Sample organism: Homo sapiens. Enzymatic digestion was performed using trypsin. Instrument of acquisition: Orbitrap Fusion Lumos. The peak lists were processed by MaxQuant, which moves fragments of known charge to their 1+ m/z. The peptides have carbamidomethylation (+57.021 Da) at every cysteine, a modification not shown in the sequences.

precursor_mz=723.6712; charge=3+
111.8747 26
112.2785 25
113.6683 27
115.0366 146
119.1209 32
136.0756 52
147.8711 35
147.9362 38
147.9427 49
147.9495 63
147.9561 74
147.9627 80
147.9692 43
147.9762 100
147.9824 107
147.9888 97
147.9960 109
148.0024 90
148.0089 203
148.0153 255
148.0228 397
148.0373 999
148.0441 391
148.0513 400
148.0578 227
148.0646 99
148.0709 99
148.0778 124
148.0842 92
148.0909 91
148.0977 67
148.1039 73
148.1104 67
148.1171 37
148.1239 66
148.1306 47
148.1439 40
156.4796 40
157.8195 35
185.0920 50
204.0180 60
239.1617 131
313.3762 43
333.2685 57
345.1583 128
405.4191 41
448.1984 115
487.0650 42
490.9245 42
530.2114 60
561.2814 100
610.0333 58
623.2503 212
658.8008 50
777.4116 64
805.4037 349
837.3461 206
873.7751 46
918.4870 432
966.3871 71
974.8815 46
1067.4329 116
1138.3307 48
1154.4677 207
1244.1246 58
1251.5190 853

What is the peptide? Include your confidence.
FHYLPFLPSTEDVYDCR[Label:13C(6)15N(4)]
Confidence: almost certain
Lower-ranked matches: -

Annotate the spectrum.
y10 1251.5190
b7 918.4870
b6 805.4037
y4 623.2503
y9 1154.4677
y6 837.3461
y2 345.1583
y8 1067.4329
b3 448.1984
b4 561.2814
y7 966.3871
a6 777.4116
int(PSTED) 530.2114
immonium Y 136.0756

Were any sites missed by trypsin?
Zero.

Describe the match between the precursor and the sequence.
From the calculated m/z, 723.6710, an error of +0.2 ppm follows.

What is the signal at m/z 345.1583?
The peak at m/z 345.1583 comes from y2, that is, the last 2 residues (CR), charge 1+.